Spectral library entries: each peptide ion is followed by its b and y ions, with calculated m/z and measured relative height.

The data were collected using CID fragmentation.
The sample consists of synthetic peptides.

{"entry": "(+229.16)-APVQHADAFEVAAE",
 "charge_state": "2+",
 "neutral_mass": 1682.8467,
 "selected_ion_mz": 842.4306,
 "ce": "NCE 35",
 "peakList": [[301.21, 1.00, "b1"], [474.76, 3.00, "b7 2+"], [497.33, 2.00, "b3"], [510.28, 11.00, "b8 2+"], [518.25, 1.00, "y5"], [583.81, 14.00, "b9 2+"], [625.39, 3.00, "b4"], [648.33, 66.99, "b10 2+"], [697.87, 89.01, "b11 2+"], [733.39, 100.00, "b12 2+"], [762.45, 4.00, "b5"], [768.90, 50.98, "b13 2+"], [948.51, 3.00, "b7"], [1019.55, 4.00, "b8"], [1059.47, 1.00, "y10"], [1166.62, 4.00, "b9"], [1295.66, 3.00, "b10"]]}

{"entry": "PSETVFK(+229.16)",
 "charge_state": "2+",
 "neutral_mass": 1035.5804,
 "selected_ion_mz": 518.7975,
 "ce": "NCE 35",
 "peakList": [[185.09, 6.17, "b2"], [314.13, 23.46, "b3"], [362.23, 2.47, "y4 2+"], [376.28, 66.65, "y1"], [415.18, 27.15, "b4"], [426.76, 2.47, "y5 2+"], [470.27, 13.57, "y6 2+"], [523.34, 100.00, "y2"], [622.41, 40.75, "y3"], [661.32, 22.22, "b6"], [723.46, 29.64, "y4"], [852.50, 16.05, "y5"], [939.53, 6.17, "y6"]]}

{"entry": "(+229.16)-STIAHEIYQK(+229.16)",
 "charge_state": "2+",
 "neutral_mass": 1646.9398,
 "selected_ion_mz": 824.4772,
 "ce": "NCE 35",
 "peakList": [[317.20, 7.00, "b1"], [376.28, 46.00, "y1"], [418.25, 24.00, "b2"], [434.74, 9.00, "b6 2+"], [491.28, 3.00, "b7 2+"], [504.33, 23.00, "y2"], [523.80, 5.00, "y6 2+"], [531.33, 42.99, "b3"], [559.31, 5.00, "y7 2+"], [602.37, 62.99, "b4"], [615.86, 5.00, "y8 2+"], [636.84, 5.00, "b9 2+"], [666.38, 17.00, "y9 2+"], [667.40, 66.02, "y3"], [739.43, 40.99, "b5"], [780.48, 100.00, "y4"], [868.47, 54.98, "b6"], [909.52, 41.99, "y5"], [981.56, 34.01, "b7"], [1046.58, 79.98, "y6"], [1117.62, 47.00, "y7"], [1144.62, 18.01, "b8"], [1230.70, 12.00, "y8"], [1272.68, 22.00, "b9"], [1331.75, 8.00, "y9"]]}

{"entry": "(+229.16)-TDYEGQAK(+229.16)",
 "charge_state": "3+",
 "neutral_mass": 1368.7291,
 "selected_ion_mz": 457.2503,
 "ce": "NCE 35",
 "peakList": [[288.19, 7.00, "y3 2+"], [316.70, 6.00, "y4 2+"], [376.28, 56.01, "y1"], [381.22, 5.00, "y5 2+"], [446.24, 11.00, "b2"], [447.31, 100.00, "y2"], [575.37, 21.00, "y3"], [609.31, 12.00, "b3"], [632.39, 18.99, "y4"], [738.35, 15.00, "b4"], [795.37, 7.00, "b5"]]}

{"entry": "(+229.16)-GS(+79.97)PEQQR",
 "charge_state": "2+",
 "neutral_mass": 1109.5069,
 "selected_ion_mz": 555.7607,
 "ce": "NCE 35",
 "peakList": [[175.12, 8.00, "y1"], [280.64, 2.00, "y4 2+"], [287.19, 5.00, "b1"], [303.18, 9.00, "y2"], [329.17, 6.00, "y5 2+"], [412.67, 6.00, "y6 2+"], [431.24, 16.00, "y3"], [454.19, 33.01, "b2"], [560.28, 1.00, "y4"], [657.33, 100.00, "y5"], [680.29, 15.00, "b4"], [808.34, 9.00, "b5"], [936.40, 11.00, "b6"]]}

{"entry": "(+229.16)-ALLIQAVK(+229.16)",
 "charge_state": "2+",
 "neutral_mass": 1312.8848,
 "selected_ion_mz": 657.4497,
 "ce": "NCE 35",
 "peakList": [[301.21, 33.01, "b1"], [376.28, 75.98, "y1"], [414.29, 58.01, "b2"], [475.34, 49.00, "y2"], [527.38, 100.00, "b3"], [546.38, 56.98, "y3"], [640.46, 79.98, "b4"], [674.44, 64.99, "y4"], [768.52, 41.99, "b5"], [787.52, 66.99, "y5"], [839.56, 42.99, "b6"], [900.61, 40.99, "y6"], [938.62, 37.99, "b7"], [1013.69, 25.00, "y7"]]}

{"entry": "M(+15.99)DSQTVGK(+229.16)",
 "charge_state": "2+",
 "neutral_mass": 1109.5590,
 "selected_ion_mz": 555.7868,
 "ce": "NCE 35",
 "peakList": [[263.07, 8.00, "b2"], [350.10, 4.00, "b3"], [376.28, 8.00, "y1"], [381.24, 1.00, "y5 2+"], [424.76, 1.00, "y6 2+"], [433.30, 100.00, "y2"], [478.16, 10.00, "b4"], [532.37, 27.00, "y3"], [579.21, 9.00, "b5"], [633.41, 23.00, "y4"], [678.28, 29.00, "b6"], [735.30, 3.00, "b7"], [761.47, 8.00, "y5"], [848.50, 5.00, "y6"]]}

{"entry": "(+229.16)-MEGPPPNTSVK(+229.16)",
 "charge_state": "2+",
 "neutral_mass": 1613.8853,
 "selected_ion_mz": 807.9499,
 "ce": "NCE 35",
 "peakList": [[361.21, 35.01, "b1"], [376.28, 42.99, "y1"], [437.76, 2.00, "y6 2+"], [475.34, 16.00, "y2"], [486.29, 15.00, "y7 2+"], [490.25, 95.02, "b2"], [534.82, 18.01, "y8 2+"], [547.27, 70.02, "b3"], [562.38, 23.00, "y3"], [563.33, 6.00, "y9 2+"], [644.33, 30.00, "b4"], [663.42, 22.00, "y4"], [741.38, 7.00, "b5"], [777.47, 13.00, "y5"], [838.43, 1.00, "b6"], [874.52, 38.99, "y6"], [952.48, 16.00, "b7"], [971.57, 66.02, "y7"], [1053.52, 8.00, "b8"], [1068.63, 87.01, "y8"], [1125.65, 100.00, "y9"], [1140.56, 13.00, "b9"], [1239.62, 23.00, "b10"], [1254.69, 23.00, "y10"]]}

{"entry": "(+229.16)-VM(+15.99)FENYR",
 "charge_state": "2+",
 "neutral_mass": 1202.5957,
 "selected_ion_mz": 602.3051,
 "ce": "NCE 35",
 "peakList": [[329.24, 54.54, "b1"], [452.23, 100.00, "y3"], [476.27, 18.18, "b2"], [581.27, 18.18, "y4"], [623.34, 9.09, "b3"], [728.34, 27.27, "y5"], [752.39, 72.71, "b4"], [866.43, 36.35, "b5"], [875.37, 36.35, "y6"], [1029.49, 27.27, "b6"]]}